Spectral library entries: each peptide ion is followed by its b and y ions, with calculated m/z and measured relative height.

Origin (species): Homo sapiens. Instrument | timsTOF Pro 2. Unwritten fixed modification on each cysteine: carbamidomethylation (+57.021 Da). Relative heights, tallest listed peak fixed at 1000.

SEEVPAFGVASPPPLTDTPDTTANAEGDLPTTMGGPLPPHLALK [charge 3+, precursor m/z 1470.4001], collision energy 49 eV
445.193 = 1000 <b4>
542.246 = 571 <b5>
581.377 = 288 <y5>
613.283 = 400 <b6>
760.351 = 200 <b7>
765.429 = 794 <y15 2+>
775.482 = 500 <y7>
817.373 = 400 <b8>
916.441 = 917 <b9>
987.478 = 547 <b10>
1008.035 = 500 <y20 2+>
1065.057 = 353 <y21 2+>
1074.510 = 335 <b11>
1100.575 = 977 <y22 2+>
1268.616 = 706 <b13>
1529.851 = 141 <y15>
1668.345 = 529 <y33 2+>

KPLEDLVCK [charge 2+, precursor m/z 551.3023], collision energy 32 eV
307.143 = 651 <y2>
583.309 = 992 <b5>
634.323 = 690 <y5>
696.393 = 333 <b6>
763.365 = 426 <y6>
795.461 = 1000 <b7>
876.450 = 612 <y7>
973.502 = 550 <y8>

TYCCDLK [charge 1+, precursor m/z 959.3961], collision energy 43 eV
535.254 = 1000 <y4>
695.285 = 821 <y5>
700.207 = 560 <b5>
813.291 = 202 <b6>
858.348 = 724 <y6>

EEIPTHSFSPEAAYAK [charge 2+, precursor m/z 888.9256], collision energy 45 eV
259.092 = 521 <b2>
381.213 = 700 <y3>
469.229 = 400 <b4>
523.287 = 821 <y5>
707.336 = 986 <b6>
749.383 = 836 <y7>
836.415 = 836 <y8>
983.483 = 450 <y9>
1028.468 = 750 <b9>
1070.515 = 700 <y10>
1207.574 = 1000 <y11>
1405.675 = 443 <y13>

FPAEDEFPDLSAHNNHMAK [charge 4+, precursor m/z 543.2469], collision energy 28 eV
316.166 = 580 <b3>
349.190 = 777 <y3>
426.201 = 1000 <y7 2+>
486.249 = 427 <y4>
505.235 = 414 <y9 2+>
560.235 = 376 <b5>
561.777 = 561 <y10 2+>
619.291 = 611 <y11 2+>
667.817 = 854 <y12 2+>
689.278 = 478 <b6>
714.335 = 771 <y6>
836.346 = 611 <b7>
851.394 = 484 <y7>
1009.463 = 408 <y9>
1237.574 = 783 <y11>

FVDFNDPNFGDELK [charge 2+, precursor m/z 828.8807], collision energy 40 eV
362.171 = 1000 <b3>
561.288 = 479 <y5>
708.356 = 406 <y6>
738.309 = 424 <b6>
822.399 = 396 <y7>
919.452 = 539 <y8>
1148.522 = 387 <y10>
1153.495 = 355 <b10>
1295.590 = 286 <y11>
1410.617 = 249 <y12>

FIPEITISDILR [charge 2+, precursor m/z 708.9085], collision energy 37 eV
401.287 = 423 <y3>
487.255 = 174 <b4>
516.314 = 146 <y4>
603.346 = 130 <y5>
716.430 = 429 <y6>
817.478 = 1000 <y7>
930.562 = 469 <y8>
1059.604 = 211 <y9>
1156.657 = 425 <y10>

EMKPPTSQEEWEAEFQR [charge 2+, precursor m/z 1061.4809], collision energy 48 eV
389.185 = 888 <b3>
486.238 = 1000 <b4>
650.326 = 326 <y5>
965.448 = 910 <y7>
1094.490 = 708 <y8>
1438.623 = 742 <y11>

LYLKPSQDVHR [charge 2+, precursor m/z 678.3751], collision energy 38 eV
411.246 = 942 <y3>
526.273 = 1000 <y4>
741.364 = 942 <y6>
838.417 = 893 <y7>
966.512 = 583 <y8>
1079.596 = 680 <y9>

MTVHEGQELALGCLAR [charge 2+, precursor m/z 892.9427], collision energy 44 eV
576.292 = 426 <y5>
598.265 = 1000 <b5>
689.376 = 853 <y6>
760.413 = 426 <y7>
873.497 = 639 <y8>
1096.509 = 844 <b10>
1187.620 = 402 <y11>
1316.663 = 295 <y12>